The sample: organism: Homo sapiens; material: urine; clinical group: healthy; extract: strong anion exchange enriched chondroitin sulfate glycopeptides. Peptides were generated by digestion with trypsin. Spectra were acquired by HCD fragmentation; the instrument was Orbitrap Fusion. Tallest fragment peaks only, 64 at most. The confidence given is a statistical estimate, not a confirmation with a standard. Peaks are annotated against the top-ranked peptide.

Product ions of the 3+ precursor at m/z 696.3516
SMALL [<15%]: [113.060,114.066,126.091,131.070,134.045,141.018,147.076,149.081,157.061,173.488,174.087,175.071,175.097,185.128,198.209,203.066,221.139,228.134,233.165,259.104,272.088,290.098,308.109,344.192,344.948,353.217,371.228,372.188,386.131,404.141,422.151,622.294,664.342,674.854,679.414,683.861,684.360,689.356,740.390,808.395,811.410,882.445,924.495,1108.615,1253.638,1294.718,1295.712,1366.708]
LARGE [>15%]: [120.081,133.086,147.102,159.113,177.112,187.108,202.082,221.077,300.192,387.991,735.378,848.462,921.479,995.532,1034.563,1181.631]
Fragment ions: y(1) +D (134.045), y(2) +S (221.077), y(3) +S (308.109), y(4) +N (422.151), b(2) +SV (187.108), b(3) +L (300.192), b(4) +A (371.228), b(8) (808.395), b(9) +L (921.479), b(10) +I (1034.563), b(11) +F (1181.631), b(12) +I (1294.718), y(2)-H2O (203.066), y(3)-H2O (290.098), y(4)-H2O (404.141), b(4)-H2O (353.217), a(2) (159.113), int(SS-CO) (147.076), int(SS-H2O) (157.061), int(SN-CO) (174.087), int(SS) (175.071), int(LA) (185.128), int(SN) (202.082), int(NI) (228.134), int(GSN) (259.104), int(IGSN) (372.188), immonium F (120.081), b(12) isotope (1295.712)
Assignment: SVLAADNHLIFIGSNINSSD
Probability: 0.99
Modified residues: none
Chemical formula: C90H143N25O32
Error: -0.1 ppm
Intensity explained: 54%
Bonds covered: 12 of 19
Precursor neutral mass: 2086.033 Da